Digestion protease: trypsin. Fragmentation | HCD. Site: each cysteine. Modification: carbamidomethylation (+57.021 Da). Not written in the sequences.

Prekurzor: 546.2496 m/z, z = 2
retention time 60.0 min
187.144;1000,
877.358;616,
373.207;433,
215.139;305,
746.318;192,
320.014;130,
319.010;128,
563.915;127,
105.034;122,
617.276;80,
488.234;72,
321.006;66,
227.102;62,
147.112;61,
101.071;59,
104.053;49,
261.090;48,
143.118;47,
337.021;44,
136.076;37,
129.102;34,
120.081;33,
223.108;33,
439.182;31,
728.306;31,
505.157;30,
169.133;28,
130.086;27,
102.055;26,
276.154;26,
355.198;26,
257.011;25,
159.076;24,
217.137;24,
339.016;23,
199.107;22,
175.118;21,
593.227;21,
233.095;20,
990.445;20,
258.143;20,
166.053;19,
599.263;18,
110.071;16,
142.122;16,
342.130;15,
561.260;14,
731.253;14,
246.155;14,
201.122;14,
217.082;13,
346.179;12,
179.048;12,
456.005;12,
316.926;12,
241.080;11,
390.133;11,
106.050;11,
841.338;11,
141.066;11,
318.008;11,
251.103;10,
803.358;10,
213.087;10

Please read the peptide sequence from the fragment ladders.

Neutral precursor mass: 1090.485 Da, from m/z 546.2496 at charge 2+.

Here is the y series, read from the C-terminus and starting from water plus a proton (19.018):
y1 147.112: +128.094 = K
y2 276.154: +129.042 = E
y3 373.207: +97.053 = P
y4 488.234: +115.027 = D
y5 617.276: +129.042 = E
y6 746.318: +129.042 = E
y7 877.358: +131.040 = M
y8 990.445: +113.087 = L/I
Going from the last y ion to the whole peptide (MH+): 101.05 = T

b series, read from the N-terminus, beginning at a proton (1.007):
b2 215.139: +214.132 = a gap (could be L/I + T, in either order)
b3 346.179: +131.040 = M

The spectrum matches TLMEEDPEK, whose calculated mass is 1090.485 Da. Note that the steps do not separate L from I.

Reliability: 0.99
Ion assignments:
m/z 102.06: E immonium
m/z 104.05: M immonium
m/z 129.10: y1-H2O
m/z 130.09: y1-NH3
m/z 147.11: y1
m/z 187.14: a2
m/z 199.11: internal PE-CO
m/z 213.09: internal DP
m/z 215.14: b2
m/z 227.10: internal PE
m/z 233.10: internal ME-CO
m/z 258.14: y2-H2O
m/z 261.09: internal ME
m/z 276.15: y2
m/z 342.13: internal EDP
m/z 346.18: b3
m/z 355.20: y3-H2O
m/z 373.21: y3
m/z 390.13: internal MEE
m/z 439.18: y7 2+
m/z 488.23: y4
m/z 505.16: internal MEED
m/z 599.26: y5-H2O
m/z 617.28: y5
m/z 728.31: y6-H2O
m/z 746.32: y6
m/z 877.36: y7
m/z 990.45: y8